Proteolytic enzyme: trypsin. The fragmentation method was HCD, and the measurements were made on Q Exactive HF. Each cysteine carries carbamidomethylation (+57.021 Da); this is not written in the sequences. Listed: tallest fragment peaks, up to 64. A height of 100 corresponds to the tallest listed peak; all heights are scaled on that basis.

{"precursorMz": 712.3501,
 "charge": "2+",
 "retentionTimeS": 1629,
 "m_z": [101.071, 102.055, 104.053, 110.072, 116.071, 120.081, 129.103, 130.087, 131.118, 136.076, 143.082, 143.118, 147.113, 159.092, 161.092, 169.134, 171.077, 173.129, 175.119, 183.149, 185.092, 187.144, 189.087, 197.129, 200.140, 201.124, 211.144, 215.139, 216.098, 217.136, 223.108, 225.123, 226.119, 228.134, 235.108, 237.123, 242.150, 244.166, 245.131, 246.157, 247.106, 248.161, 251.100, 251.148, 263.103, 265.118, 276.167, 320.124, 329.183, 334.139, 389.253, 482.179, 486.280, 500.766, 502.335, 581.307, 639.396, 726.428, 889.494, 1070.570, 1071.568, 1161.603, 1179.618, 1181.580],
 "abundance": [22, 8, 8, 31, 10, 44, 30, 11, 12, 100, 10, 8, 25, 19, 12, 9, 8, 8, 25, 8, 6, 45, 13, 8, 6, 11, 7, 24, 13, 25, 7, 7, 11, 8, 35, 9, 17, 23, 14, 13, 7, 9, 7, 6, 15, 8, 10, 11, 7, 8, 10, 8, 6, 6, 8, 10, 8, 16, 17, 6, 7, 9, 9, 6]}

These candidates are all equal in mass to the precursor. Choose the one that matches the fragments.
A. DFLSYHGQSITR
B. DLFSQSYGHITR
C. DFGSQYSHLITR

C (DFGSQYSHLITR).

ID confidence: 99%
Assigned peaks:
101.071: immonium Q
110.072: immonium H
120.081: immonium F
136.076: immonium Y
175.119: y1
235.108: a2
263.103: b2
276.167: y2
320.124: b3
389.253: y3
500.766: y8-NH3^2
502.335: y4
581.307: y10^2
639.396: y5
726.428: y6
889.494: y7
1161.603: y10